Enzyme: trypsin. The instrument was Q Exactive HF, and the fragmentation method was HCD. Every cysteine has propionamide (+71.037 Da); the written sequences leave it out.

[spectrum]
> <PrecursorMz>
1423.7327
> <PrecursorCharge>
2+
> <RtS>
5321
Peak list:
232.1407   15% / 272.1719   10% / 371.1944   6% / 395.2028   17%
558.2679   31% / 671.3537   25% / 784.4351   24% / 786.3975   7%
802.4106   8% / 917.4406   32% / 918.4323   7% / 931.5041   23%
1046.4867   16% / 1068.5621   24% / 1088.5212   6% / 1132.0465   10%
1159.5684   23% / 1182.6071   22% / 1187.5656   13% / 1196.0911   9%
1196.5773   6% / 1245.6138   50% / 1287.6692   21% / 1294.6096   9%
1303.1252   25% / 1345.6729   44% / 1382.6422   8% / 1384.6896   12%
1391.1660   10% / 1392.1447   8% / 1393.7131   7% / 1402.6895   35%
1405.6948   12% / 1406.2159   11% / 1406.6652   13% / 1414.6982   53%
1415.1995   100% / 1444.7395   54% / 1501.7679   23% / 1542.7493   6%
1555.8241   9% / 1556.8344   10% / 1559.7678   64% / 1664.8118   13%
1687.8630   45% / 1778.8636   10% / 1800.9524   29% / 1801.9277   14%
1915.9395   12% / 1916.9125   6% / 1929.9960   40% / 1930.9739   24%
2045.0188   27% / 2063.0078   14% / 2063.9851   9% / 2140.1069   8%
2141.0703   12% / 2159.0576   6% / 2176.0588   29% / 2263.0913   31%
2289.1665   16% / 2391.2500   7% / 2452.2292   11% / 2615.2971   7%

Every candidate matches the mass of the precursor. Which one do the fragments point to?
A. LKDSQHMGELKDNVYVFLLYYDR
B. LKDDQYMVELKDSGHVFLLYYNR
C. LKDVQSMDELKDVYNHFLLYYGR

C fits best.

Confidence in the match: 90%
Peak annotations: p-NH3++ = 1415.1995 | y_12 = 1559.7678 | y_11 = 1444.7395 | p-H2O++ = 1414.6982 | y_20++ = 1245.6138 | y_13 = 1687.8630 | y_10 = 1345.6729 | y_15 = 1929.9960 | b_12 = 1402.6895 | b_8 = 917.4406 | y_18 = 2263.0913 | y_4 = 558.2679 | b_18 = 2176.0588 | y_14 = 1800.9524 | y_16 = 2045.0188 | y_21++ = 1303.1252 | y_5 = 671.3537 | y_6 = 784.4351 | y_8 = 1068.5621 | y_7 = 931.5041 | b_13 = 1501.7679 | b_10 = 1159.5684 | y_9 = 1182.6071 | b_11 = 1287.6692 | y_3 = 395.2028 | b_19 = 2289.1665 | b_9 = 1046.4867 | y_2 = 232.1407 | b_17 = 2063.0078 | y_19-NH3++ = 1187.5656 | b_14 = 1664.8118 | b_12-H2O = 1384.6896 | b_16 = 1915.9395 | b_20 = 2452.2292 | b_15 = 1778.8636 | y_18++ = 1132.0465 | y_19++ = 1196.0911 | y_21-NH3++ = 1294.6096 | b_7 = 802.4106 | b_21 = 2615.2971 | y_12-NH3 = 1542.7493 | b_18-NH3 = 2159.0576